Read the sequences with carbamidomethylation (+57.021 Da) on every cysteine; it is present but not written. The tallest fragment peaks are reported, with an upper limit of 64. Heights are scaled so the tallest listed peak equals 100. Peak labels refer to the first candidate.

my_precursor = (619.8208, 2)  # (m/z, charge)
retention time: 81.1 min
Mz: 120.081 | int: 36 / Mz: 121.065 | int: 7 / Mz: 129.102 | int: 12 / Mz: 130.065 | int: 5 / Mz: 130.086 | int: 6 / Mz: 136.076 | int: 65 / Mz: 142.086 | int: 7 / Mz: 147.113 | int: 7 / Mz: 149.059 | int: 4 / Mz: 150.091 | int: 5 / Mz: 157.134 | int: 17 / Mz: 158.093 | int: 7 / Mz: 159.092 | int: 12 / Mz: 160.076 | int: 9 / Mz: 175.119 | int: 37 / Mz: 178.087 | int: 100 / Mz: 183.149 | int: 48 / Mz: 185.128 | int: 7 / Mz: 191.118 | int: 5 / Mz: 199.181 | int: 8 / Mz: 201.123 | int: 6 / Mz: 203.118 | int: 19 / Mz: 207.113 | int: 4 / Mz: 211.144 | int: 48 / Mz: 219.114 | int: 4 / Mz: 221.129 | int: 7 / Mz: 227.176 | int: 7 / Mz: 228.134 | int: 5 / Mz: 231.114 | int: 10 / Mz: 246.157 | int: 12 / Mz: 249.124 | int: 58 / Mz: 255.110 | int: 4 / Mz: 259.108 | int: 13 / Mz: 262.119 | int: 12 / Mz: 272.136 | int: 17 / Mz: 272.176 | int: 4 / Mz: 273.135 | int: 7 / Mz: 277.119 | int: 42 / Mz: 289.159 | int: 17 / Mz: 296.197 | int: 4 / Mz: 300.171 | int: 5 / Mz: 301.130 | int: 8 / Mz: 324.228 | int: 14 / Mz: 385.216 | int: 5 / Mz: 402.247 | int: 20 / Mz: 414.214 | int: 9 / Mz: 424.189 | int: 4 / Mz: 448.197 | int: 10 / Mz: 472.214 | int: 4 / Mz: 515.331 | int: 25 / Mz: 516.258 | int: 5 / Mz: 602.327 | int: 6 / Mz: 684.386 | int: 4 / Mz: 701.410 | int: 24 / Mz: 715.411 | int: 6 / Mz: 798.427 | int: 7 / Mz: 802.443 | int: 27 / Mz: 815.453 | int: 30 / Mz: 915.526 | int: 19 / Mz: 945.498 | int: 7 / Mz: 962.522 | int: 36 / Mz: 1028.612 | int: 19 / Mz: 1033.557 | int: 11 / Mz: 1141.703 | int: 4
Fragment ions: F immonium 120.081 | Y immonium 136.076 | y1-NH3 158.093 | W immonium 159.092 | y1 175.119 | a1 178.087 | internal AF-CO 191.118 | internal LI-CO 199.181 | internal AF 219.114 | internal LI 227.176 | internal IN 228.134 | a2 249.124 | b2-H2O 259.108 | internal FN 262.119 | y2-NH3 272.136 | internal WL-CO 272.176 | internal NW-CO 273.135 | b2 277.119 | y2 289.159 | internal WL 300.171 | internal NW 301.130 | y3-NH3 385.216 | y3 402.247 | internal NWL 414.214 | b3 424.189 | internal FNW 448.197 | y4 515.331 | y5-NH3 684.386 | y5 701.410 | y6-NH3 798.427 | y6 815.453 | y7-NH3 945.498 | y7 962.522 | y8 1033.557
Call: [+42.0106]-YAFNWLINR (prob. 85%) / other (prob. 15%)
PTMs: acetylation on the N-terminus; Calculated mass: 1237.6244 Da; Mass error: +2.1 ppm; Intensity explained: 65%; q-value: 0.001; Protein: Lipoprotein, putative (TDE_1072, Q73NT0); Protein positions: 131-139; Precursor neutral mass: 1237.627 Da; Stretches of unproven order: none

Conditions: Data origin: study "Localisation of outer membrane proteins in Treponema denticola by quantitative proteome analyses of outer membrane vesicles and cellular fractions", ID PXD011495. This one is from Treponema denticola ATCC 35405. Sample details: strain: ATCC 35405. Peptides were produced with trypsin as the protease. Mass spectrometer: Q Exactive. Fragmentation method: HCD.